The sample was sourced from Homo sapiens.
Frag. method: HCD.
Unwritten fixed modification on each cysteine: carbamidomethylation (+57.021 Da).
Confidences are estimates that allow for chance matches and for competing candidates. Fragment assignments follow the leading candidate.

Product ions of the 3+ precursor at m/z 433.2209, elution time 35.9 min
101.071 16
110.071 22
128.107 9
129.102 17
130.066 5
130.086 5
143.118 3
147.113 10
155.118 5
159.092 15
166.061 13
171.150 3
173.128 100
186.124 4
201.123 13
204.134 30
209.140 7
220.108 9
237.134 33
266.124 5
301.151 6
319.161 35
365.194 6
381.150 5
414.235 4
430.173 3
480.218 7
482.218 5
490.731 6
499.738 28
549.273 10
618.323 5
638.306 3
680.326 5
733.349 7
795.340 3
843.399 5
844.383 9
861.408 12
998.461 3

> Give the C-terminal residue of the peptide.
Lysine (K).

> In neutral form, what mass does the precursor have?
By the relation M = (m/z − 1.00728) × 3, M is 1296.641 Da.

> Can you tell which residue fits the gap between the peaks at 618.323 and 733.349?
The spacing comes out at 115.026. That corresponds to aspartate (D), residue mass 115.027.

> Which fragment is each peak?
- 147.113: y1 +K
- 204.134: y2 +G
- 319.161: y3 +N(deam)
- 618.323: y5 +WL
- 733.349: y6 +D
- 861.408: y7 +Q
- 998.461: y8 +H
- 499.738: y8^2
- 549.273: y9^2 +V
- 201.123: b2 +TV
- 129.102: y1-H2O
- 130.086: y1-NH3
- 186.124: y2-H2O
- 414.235: y4-H2O
- 301.151: y5-NH3^2
- 843.399: y7-H2O
- 844.383: y7-NH3
- 490.731: y8-H2O^2
- 173.128: a2
- 209.140: int VH-CO
- 237.134: int VH
- 266.124: int HQ
- 365.194: int VHQ
- 381.150: int HQD
- 430.173: int QDW
- 480.218: int VHQD
- 101.071: Q immonium
- 110.071: H immonium
- 159.092: W immonium

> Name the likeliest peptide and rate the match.
TVVHQDWLN(deam)GK (99%)

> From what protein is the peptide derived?
Immunoglobulin heavy constant gamma 2 (IGHG2, P01859), residues 186 to 196.

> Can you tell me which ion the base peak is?
You are looking at a2 at m/z 173.128, which corresponds to the first 2 residues (TV), charge 1+, minus CO.

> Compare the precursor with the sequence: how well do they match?
Error in ppm: -4.1 (calculated m/z 433.2227).